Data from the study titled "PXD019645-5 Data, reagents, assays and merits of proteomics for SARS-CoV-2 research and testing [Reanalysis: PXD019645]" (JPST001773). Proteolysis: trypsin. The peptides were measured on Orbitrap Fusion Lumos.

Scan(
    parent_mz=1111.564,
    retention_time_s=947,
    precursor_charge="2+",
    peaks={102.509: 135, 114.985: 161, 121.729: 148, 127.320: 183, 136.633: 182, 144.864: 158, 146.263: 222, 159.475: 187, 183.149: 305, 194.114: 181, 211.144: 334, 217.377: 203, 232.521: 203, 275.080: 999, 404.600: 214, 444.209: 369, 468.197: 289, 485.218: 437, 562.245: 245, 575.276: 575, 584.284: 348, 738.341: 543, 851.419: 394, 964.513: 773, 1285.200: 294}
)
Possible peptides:
  C[Carbamidomethyl]NPLVNLNYAVLLYNQGEK [90%]
Modified residues: carbamidomethylation on C1
Monoisotopic mass: 2221.1201 Da
Explained intensity: 66%
Order taken from the database: C1-N2, P3-L4, N6-V11, N15-K19
Explained peaks: 575.276: y5; 738.341: y6; 851.419: y7; 964.513: y8; 275.080: b2; 485.218: b4; 584.284: b5; 444.209: y4-NH3; 468.197: b4-NH3; 183.149: internal PL-CO; 211.144: internal PL